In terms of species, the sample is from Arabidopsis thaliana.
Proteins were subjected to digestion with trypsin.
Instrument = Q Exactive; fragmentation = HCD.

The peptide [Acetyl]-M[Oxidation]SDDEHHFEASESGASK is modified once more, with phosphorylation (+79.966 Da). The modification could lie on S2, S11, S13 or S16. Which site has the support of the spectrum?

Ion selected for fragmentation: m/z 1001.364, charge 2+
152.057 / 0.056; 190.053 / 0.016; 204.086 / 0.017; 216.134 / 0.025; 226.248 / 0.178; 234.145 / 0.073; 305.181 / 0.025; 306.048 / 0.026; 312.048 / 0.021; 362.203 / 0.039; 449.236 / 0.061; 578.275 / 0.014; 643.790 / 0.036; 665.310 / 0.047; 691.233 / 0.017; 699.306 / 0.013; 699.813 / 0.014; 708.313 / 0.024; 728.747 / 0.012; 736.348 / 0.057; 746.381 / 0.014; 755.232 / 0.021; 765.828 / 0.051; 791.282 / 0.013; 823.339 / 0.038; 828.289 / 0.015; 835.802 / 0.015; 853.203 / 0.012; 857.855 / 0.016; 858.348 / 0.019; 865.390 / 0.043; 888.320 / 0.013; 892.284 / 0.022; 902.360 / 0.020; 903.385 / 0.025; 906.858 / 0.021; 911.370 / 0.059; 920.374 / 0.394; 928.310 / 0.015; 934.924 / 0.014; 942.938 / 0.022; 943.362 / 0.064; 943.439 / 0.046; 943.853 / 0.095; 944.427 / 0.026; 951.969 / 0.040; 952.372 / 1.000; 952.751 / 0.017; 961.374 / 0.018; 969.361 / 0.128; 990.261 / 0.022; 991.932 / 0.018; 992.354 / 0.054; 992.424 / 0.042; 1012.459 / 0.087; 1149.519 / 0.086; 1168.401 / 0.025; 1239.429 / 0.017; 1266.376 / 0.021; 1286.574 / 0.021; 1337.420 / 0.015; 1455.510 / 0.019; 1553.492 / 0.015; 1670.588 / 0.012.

The ions y8 at 736.348, y10 at 1012.459 and y11 at 1149.519 fit S2 and not S11. S2 accounts for y5 at 449.236, y10 at 1012.459 and y11 at 1149.519, which S13 cannot do. The ion evidence from y2 at 234.145, y10 at 1012.459 and y11 at 1149.519 matches a modified S2 and not a modification on S16. So it is S2: [Acetyl]-M[Oxidation]S[Phospho]DDEHHFEASESGASK.

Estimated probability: 0.99
Interpreted peaks: b1 190.05; y2-H2O 216.13; y2 234.15; y3 305.18; y4 362.20; y5 449.24; y6 578.28; y12++ 643.79; y7 665.31; y13-H2O++ 699.31; y13-H2O++ isotope 699.81; y13++ 708.31; y8 736.35; b6-H3PO4 755.23; y14++ 765.83; y15++ 823.34; b15-H3PO4++ 835.80; b6 853.20; y16-H3PO4++ 857.86; y9 865.39; b7-H3PO4 892.28; b16++ 928.31; p-H3PO4++ 952.37; p-CH4SO++ 969.36; b7 990.26; p-H2O++ 992.35; y10 1012.46; y11 1149.52; b9-H3PO4 1168.40; b10-H3PO4 1239.43; b9 1266.38; y12 1286.57; b10 1337.42; b12-H3PO4 1455.51; b12 1553.49; b15-H3PO4 1670.59